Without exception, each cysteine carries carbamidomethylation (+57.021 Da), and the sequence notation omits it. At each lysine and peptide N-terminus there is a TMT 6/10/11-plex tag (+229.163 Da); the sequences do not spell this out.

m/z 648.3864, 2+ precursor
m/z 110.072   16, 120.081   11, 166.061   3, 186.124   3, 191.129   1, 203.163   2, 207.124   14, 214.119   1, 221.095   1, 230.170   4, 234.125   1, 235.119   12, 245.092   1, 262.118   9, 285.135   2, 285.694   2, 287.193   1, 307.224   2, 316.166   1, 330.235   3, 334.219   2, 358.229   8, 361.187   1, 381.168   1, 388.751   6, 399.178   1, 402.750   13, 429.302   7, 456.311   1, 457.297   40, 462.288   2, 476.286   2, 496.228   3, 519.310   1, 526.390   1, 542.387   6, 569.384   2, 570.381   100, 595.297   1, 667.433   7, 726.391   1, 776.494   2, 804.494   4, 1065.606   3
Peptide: GAVLPHFNVL, 0.99
PTMs: only the fixed ones | Theoretical neutral mass: 1294.7600 Da | Precursor mass error: -1.4 ppm | Share of listed intensity explained: 90% | Bonds covered: 8 of 9 | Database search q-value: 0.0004 | Protein match: Protein VAC14 homolog (VAC14, Q08AM6) | Protein positions: 126-135 | Taxon: Homo sapiens | Observed mass: 1294.758 Da | Peptide ends: one end was not made by the enzyme | Order not shown by the fragments: V9-L10
What each peak is: 570.381 [b_4+], 457.297 [b_3+], 110.072 [imm(H)], 207.124 [internal-PH-CO], 402.750 [b_6++], 235.119 [internal-PH], 120.081 [imm(F)], 262.118 [internal-FN], 358.229 [b_2+], 667.433 [b_5+], 429.302 [a_3+], 542.387 [a_4+], 230.170 [intact tag], 804.494 [b_6+], 1065.606 [b_8+], 186.124 [internal-NV-CO], 330.235 [a_2+], 496.228 [internal-PHFN], 776.494 [a_6+], 476.286 [b_7++], 285.135 [internal-HF], 399.178 [internal-HFN], 595.297 [internal-PHFNV], 214.119 [internal-NV], 287.193 [b_1+], 726.391 [y_6+], 234.125 [internal-FN-CO], 361.187 [internal-FNV]

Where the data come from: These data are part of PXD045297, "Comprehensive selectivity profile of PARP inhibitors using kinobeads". The sample was taken from Homo sapiens. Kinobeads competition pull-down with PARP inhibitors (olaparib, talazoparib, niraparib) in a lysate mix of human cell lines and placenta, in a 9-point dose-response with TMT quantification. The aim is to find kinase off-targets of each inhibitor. Sample conditions: material: lysate mix of HEK293, K-562, HepG2 cells and placenta; method: kinobeads pull-down, TMT labelled. Peptides were produced with trypsin as the protease.